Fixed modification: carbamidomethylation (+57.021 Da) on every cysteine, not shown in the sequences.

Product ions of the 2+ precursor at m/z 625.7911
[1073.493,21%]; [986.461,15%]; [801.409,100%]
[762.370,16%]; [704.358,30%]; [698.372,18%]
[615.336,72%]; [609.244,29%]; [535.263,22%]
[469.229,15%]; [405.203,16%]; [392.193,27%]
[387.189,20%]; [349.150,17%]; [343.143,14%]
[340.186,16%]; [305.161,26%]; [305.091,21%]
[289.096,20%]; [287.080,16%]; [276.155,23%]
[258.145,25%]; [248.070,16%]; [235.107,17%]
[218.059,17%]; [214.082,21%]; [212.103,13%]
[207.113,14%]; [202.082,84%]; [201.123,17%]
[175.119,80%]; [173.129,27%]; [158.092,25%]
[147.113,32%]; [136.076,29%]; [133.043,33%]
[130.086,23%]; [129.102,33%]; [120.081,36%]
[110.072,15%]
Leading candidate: ISCQM(+15.99)PLEEK
Estimated probability: 0.99
Mods: oxidation on M5 | Calculated mass: 1249.5683 Da | Precursor mass error: -0.5 ppm | Measured neutral mass: 1249.568 Da
Assignments:
[1073.493,21%] "y9-CH4SO"; [986.461,15%] "y8-CH4SO"; [801.409,100%] "unknown"
[762.370,16%] "y6"; [704.358,30%] "unknown"; [698.372,18%] "y6-CH4SO"
[615.336,72%] "y5"; [609.244,29%] "unknown"; [535.263,22%] "unknown"
[469.229,15%] "int. PLEE"; [405.203,16%] "unknown"; [392.193,27%] "unknown"
[387.189,20%] "y3-H2O"; [349.150,17%] "unknown"; [343.143,14%] "b3-H2O"
[340.186,16%] "int. PLE"; [305.161,26%] "unknown"; [305.091,21%] "unknown"
[289.096,20%] "unknown"; [287.080,16%] "unknown"; [276.155,23%] "y2"
[258.145,25%] "y2-H2O"; [248.070,16%] "unknown"; [235.107,17%] "unknown"
[218.059,17%] "unknown"; [214.082,21%] "unknown"; [212.103,13%] "unknown"
[207.113,14%] "unknown"; [202.082,84%] "unknown"; [201.123,17%] "b2"
[175.119,80%] "unknown"; [173.129,27%] "a2"; [158.092,25%] "unknown"
[147.113,32%] "y1"; [136.076,29%] "unknown"; [133.043,33%] "immonium C(cam)"
[130.086,23%] "y1-NH3"; [129.102,33%] "y1-H2O"; [120.081,36%] "unknown"
[110.072,15%] "unknown"

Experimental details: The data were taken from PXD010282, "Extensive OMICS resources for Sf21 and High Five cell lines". Species in the dataset: Spodoptera frugiperda and Trichoplusia ni. The sample: strain: Sf21; material: cells; extract: tryptic peptides, high pH reversed-phase prefractionated; method: MaxQuant Andromeda peak list, HCD FTMS. The proteins underwent trypsin digestion. Fragment peaks have been charge-reduced to 1+ wherever their charge could be determined.